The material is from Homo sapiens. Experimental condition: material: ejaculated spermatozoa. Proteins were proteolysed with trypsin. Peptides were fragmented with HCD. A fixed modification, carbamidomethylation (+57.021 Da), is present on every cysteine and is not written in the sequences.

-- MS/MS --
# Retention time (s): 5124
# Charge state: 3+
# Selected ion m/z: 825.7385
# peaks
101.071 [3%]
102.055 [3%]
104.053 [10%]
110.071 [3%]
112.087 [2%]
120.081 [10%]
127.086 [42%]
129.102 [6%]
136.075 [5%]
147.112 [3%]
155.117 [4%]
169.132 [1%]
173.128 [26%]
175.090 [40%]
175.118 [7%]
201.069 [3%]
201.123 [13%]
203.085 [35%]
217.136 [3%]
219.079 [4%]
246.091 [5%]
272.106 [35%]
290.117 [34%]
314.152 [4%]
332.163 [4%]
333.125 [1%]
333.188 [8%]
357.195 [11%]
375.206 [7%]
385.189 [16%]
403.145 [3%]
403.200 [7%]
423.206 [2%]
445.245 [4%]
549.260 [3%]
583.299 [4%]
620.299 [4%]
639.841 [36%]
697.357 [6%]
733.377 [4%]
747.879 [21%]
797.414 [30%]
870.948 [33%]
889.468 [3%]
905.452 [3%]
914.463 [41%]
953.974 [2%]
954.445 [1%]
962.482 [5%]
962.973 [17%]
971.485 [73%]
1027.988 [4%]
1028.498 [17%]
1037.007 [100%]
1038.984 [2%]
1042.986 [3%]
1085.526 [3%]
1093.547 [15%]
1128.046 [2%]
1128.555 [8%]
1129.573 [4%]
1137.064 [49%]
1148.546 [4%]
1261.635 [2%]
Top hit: AMSIMNSFVTDIFERIASEASR
P(correct): 99%
Backbone bonds with an ion: 17 of 21 | Residues the ladder does not order: A1-M2, F13-E14, S18-E19, A20-S21
Fragment annotation: 102.055 = imm. E; 104.053 = imm. M; 112.087 = imm. R-NH3; 120.081 = imm. F; 173.128 = SI-CO internal; 175.090 = a2; 175.118 = y1; 201.069 = MS-H2O internal; 201.123 = SI internal; 203.085 = b2; 219.079 = MS internal; 246.091 = MN internal; 272.106 = b3-H2O; 290.117 = b3; 314.152 = MSI-H2O internal; 332.163 = MSI internal; 333.125 = MNS internal; 333.188 = y3; 375.206 = a4; 385.189 = b4-H2O; 403.200 = b4; 445.245 = y8²⁺; 549.260 = y5; 583.299 = y10²⁺; 620.299 = y6; 639.841 = y11²⁺; 697.357 = y12²⁺; 733.377 = y7; 747.879 = y13²⁺; 797.414 = y14²⁺; 870.948 = y15²⁺; 905.452 = y16-H2O²⁺; 914.463 = y16²⁺; 962.482 = y17-H2O²⁺; 962.973 = y17-NH3²⁺; 971.485 = y17²⁺; 1028.498 = y18-NH3²⁺; 1037.007 = y18²⁺; 1093.547 = y19²⁺; 1128.555 = y20-NH3²⁺; 1137.064 = y20²⁺